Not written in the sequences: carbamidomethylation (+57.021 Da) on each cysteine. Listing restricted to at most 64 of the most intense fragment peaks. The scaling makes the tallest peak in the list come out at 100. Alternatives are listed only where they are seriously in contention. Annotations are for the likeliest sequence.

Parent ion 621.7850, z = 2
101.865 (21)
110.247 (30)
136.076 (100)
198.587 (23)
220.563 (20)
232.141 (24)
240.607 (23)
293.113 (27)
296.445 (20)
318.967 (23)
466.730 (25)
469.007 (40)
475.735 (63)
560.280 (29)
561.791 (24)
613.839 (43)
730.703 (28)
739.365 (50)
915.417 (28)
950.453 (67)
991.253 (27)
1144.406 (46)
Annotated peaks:
- 136.076: Y immonium
- 293.113: b2
- 466.730: y9-H2O++
- 475.735: y9++
- 739.365: y7
- 950.453: y9
What it could be:
1. YEPNSPYSASK (confidence 0.60)
2. none of these (confidence 0.40)
Neutral mass: 1241.555 Da

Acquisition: Organism of origin: Pseudomonas aeruginosa BWHPSA046. Conditions of this sample: strain: PAO1; material: total cell lysate; extract: streptavidin enrichment of desthiobiotin-clicked proteins. Peptides were generated by digestion with trypsin. Note that the instrument was Q Exactive Plus. Peaks come from MaxQuant's processed lists, in which most multiply charged fragments are given as 1+.